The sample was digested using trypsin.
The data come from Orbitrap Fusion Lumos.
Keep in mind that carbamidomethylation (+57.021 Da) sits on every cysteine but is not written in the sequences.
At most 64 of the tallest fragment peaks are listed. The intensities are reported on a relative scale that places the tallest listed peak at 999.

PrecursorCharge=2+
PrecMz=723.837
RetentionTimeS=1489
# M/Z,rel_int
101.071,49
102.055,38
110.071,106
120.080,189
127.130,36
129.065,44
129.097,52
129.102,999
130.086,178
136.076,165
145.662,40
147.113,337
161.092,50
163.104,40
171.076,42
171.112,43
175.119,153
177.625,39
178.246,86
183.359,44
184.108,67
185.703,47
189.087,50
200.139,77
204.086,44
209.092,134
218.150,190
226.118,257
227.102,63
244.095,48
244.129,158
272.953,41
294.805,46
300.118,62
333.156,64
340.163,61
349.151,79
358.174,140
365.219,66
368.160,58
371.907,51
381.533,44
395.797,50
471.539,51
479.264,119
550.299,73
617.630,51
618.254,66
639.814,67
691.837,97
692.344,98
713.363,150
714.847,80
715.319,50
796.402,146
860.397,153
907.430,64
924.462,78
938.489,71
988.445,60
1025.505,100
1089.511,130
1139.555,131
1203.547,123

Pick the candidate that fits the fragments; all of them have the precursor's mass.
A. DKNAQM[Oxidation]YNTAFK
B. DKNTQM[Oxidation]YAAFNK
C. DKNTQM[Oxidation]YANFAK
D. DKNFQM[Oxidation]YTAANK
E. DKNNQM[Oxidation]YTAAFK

The answer is C. Series b and y, matched ions: 6 for A, 10 for B, 12 for C, 5 for D and 6 for E.

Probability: 99%
Fragment matches:
* 101.071 = imm. Q
* 120.080 = imm. F
* 129.102 = y1-H2O
* 130.086 = y1-NH3
* 136.076 = imm. Y
* 147.113 = y1
* 200.139 = y2-H2O
* 218.150 = y2
* 226.118 = b2-H2O
* 227.102 = b2-NH3
* 244.129 = b2
* 333.156 = internal ANF
* 340.163 = b3-H2O
* 349.151 = internal YAN
* 358.174 = b3
* 365.219 = y3
* 479.264 = y4
* 550.299 = y5
* 691.837 = parent-CH4SO++
* 692.344 = parent-CH4SO++ M+1
* 713.363 = y6
* 715.319 = parent-NH3++
* 796.402 = y7-CH4SO
* 860.397 = y7
* 924.462 = y8-CH4SO
* 988.445 = y8
* 1025.505 = y9-CH4SO
* 1089.511 = y9
* 1139.555 = y10-CH4SO
* 1203.547 = y10